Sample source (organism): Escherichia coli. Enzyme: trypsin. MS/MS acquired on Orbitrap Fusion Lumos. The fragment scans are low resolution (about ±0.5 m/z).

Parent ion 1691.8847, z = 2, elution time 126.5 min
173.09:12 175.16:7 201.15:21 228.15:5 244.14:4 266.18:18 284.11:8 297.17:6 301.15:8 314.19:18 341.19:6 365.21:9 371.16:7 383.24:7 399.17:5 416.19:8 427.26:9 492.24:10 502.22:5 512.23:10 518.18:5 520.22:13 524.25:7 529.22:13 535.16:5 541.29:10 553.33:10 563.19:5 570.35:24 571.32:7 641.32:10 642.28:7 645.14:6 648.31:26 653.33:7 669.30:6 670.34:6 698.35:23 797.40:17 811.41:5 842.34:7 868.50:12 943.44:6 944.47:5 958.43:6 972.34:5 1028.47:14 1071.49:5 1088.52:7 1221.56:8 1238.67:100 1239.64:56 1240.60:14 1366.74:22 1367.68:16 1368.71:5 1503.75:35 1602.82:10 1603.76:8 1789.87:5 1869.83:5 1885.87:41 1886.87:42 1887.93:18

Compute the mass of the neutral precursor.
3381.755 Da, calculated as (m/z − 1.00728) × 2.

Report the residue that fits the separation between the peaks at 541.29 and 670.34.
The residue mass of glutamate (E) is 129.04, which matches the gap of 129.05.

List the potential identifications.
TVILNEGDFVVFYPGEVHKPLC[+57.0215]AVGAPAQVR
ID confidence: 99%

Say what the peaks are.
* 173.09 = a2+
* 175.16 = y1+
* 201.15 = b2+
* 297.17 = b3-NH3+
* 314.19 = b3+
* 399.17 = a4+
* 427.26 = b4+
* 524.25 = b5-NH3+
* 541.29 = b5+
* 553.33 = y5-NH3+
* 570.35 = y5+
* 571.32 = y5+ iso1
* 641.32 = y6+
* 653.33 = b6-NH3+
* 670.34 = b6+
* 698.35 = y7+
* 797.40 = y8+
* 842.34 = b8+
* 868.50 = y9+
* 943.44 = y18++
* 972.34 = b9-NH3+
* 1028.47 = y10+
* 1071.49 = b10-NH3+
* 1088.52 = b10+
* 1221.56 = y12-NH3+
* 1238.67 = y12+
* 1239.64 = y12+ iso1
* 1366.74 = y13+
* 1367.68 = y13+ iso1
* 1503.75 = y14+
* 1602.82 = y15+
* 1603.76 = y15+ iso1
* 1885.87 = y18+
* 1886.87 = y18+ iso1

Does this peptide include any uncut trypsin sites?
Missed cleavages: none.

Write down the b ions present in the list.
b2, b3, b4, b5, b6, b8 and b10.

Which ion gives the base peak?
m/z 1238.67: y12+, the last 12 residues (PLCAVGAPAQVR), charge 1+.

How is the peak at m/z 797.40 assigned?
m/z 797.40 is labelled y8+, which refers to the last 8 residues (VGAPAQVR), charge 1+.